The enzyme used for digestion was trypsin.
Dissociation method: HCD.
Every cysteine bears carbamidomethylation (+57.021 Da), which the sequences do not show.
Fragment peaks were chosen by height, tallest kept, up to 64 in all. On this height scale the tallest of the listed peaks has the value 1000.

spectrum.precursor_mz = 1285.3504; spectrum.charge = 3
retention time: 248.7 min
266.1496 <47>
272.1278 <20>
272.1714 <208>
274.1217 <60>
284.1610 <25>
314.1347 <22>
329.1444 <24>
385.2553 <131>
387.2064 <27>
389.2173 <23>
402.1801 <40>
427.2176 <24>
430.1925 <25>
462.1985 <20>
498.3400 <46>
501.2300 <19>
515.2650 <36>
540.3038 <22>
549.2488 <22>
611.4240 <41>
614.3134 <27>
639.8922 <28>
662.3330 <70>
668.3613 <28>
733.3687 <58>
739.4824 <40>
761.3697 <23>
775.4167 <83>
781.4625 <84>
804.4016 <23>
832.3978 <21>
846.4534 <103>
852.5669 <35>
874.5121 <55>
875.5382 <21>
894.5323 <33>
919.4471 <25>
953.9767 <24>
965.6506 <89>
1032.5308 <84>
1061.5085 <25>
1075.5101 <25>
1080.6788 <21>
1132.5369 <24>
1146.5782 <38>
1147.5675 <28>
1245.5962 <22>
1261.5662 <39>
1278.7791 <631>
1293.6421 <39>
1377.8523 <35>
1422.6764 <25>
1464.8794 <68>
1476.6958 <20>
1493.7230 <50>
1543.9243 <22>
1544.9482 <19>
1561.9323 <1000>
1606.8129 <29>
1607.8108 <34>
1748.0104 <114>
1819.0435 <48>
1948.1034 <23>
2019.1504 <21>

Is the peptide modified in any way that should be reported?
No modification to report.

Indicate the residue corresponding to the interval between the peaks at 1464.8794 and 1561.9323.
A gap of 97.0529 fits proline (P), residue mass 97.0528.

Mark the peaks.
272.1714 is y2+; 385.2553 is y3+; 498.3400 is y4+; 611.4240 is y5+; 739.4824 is y6+; 852.5669 is y7+; 965.6506 is y8+; 1080.6788 is y9+; 1278.7791 is y11+; 639.8922 is y11++; 1377.8523 is y12+; 1464.8794 is y13+; 1561.9323 is y14+; 781.4625 is y14++; 1748.0104 is y15+; 874.5121 is y15++; 1819.0435 is y16+; 1948.1034 is y17+; 274.1217 is b2+; 387.2064 is b3+; 515.2650 is b4+; 662.3330 is b5+; 775.4167 is b6+; 846.4534 is b7+; 1032.5308 is b8+; 1146.5782 is b9+; 1293.6421 is b10+; 1422.6764 is b11+; 1493.7230 is b12+; 1606.8129 is b13+; 1543.9243 is y14-H2O+; 1476.6958 is b12-NH3+; 266.1496 is internal PSV-H2O; 284.1610 is internal PSV; 314.1347 is internal PTD; 329.1444 is internal QAE; 389.2173 is internal LQF; 402.1801 is internal CLQ; 427.2176 is internal PTDL; 430.1925 is internal TQAE; 462.1985 is internal NFEA; 540.3038 is internal PTDLL; 549.2488 is internal CLQF; 668.3613 is internal PTDLLQ; 1607.8108 is b13+ M+1

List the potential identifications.
LCLQFLAWNFEALTQAEAWPSVPTDLLQLLLPR
Estimated confidence: 99%

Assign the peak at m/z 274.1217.
The signal at m/z 274.1217 corresponds to b2+, namely the first 2 residues (LC), charge 1+.

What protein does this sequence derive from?
Galectin-3-binding protein (LGALS3BP, Q08380), residues 278 to 310.

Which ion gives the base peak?
m/z: 1561.9323 | Ion: y14+ | Description: the last 14 residues (PSVPTDLLQLLLPR), charge 1+